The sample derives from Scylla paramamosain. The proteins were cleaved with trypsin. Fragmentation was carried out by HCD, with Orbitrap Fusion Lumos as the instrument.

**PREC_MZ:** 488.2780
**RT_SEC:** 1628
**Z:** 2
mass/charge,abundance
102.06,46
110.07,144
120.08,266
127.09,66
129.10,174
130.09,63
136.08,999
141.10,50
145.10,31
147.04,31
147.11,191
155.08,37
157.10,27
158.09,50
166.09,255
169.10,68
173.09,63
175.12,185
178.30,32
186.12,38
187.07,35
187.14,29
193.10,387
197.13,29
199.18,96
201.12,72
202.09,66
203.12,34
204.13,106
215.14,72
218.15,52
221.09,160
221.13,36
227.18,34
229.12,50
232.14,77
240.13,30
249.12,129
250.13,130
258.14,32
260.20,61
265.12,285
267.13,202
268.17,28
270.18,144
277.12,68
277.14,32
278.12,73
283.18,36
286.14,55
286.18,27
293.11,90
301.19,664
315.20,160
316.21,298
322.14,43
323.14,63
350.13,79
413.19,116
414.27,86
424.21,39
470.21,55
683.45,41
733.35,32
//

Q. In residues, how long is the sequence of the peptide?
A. It contains 9 residues.

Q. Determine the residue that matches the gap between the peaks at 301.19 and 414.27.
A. For a gap of 113.08, the match is leucine or isoleucine (L/I), with residue mass 113.08.

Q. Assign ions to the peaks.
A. 102.06 -> imm(E), 129.10 -> y1-18, 130.09 -> y1-17, 136.08 -> imm(Y), 147.11 -> y1, 186.12 -> y2-18, 204.13 -> y2, 265.12 -> a2, 268.17 -> internal LPG, 270.18 -> internal GVI, 283.18 -> y3-18, 286.14 -> internal EGV, 293.11 -> b2, 301.19 -> y3, 322.14 -> a3, 350.13 -> b3, 414.27 -> y4, 683.45 -> y7

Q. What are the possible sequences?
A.
- YEGVILPGK, almost certain

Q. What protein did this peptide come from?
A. Large ribosomal subunit protein uL5 (O3P69_017626, A0AAW0TYL4), residues 168 to 176.

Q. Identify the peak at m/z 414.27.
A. The annotation at m/z 414.27 is y4, which stands for the last 4 residues (LPGK), charge 1+.

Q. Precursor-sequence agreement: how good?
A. Using the theoretical m/z of 488.2791, one obtains an error of -2.3 ppm.